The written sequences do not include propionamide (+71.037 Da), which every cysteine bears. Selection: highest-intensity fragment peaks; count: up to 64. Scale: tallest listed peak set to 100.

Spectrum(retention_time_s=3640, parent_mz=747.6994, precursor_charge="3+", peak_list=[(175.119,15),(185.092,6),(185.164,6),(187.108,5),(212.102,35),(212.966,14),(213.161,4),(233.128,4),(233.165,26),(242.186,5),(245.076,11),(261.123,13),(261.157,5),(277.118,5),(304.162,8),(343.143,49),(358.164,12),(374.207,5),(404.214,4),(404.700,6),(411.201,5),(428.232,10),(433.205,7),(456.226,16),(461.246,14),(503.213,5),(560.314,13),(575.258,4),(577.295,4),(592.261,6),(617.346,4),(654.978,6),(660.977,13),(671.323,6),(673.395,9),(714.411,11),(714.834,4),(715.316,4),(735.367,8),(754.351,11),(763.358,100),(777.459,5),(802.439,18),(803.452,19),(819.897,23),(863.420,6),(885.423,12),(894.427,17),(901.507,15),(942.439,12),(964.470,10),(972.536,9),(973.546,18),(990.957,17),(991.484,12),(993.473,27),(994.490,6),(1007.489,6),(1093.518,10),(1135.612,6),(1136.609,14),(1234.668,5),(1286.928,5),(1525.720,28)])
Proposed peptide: LFPNMLPSTFETQSSKEER [99%]
PTMs: none | Elemental formula: C98H153N25O33S | Calculated mass: 2240.0783 Da | Precursor error: -0.9 ppm | Bond coverage: 14 of 18 | Protein's organism: Bos taurus | Observed mass: 2240.076 Da | Stretches of unproven order: L1-F2, T9-F10, S14-K16
Peak labels: {"y1 +R": 175.119, "y2 +E": 304.162, "y3 +E": 433.205, "y6 +SSK": 735.367, "y7 +Q": 863.420, "y8 +T": 964.470, "y9 +E": 1093.518, "y11++ +TF": 671.323, "y12++ +S": 714.834, "y13 +P": 1525.720, "y13++": 763.358, "y14++ +L": 819.897, "y15++ +M": 885.423, "y16++ +N": 942.439, "y17++ +P": 990.957, "b2 +LF": 261.157, "y13-H2O++": 754.351, "a2": 233.165, "internal PNM": 343.143, "internal PNML": 456.226}

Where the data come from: The origin of the sample is Bos taurus. Conditions of this sample: strain: German Holstein; material: kidney cortex and medulla; medium: total mixed ration, 15% crude protein. Proteins were proteolysed with trypsin. Spectrometer: Q Exactive HF.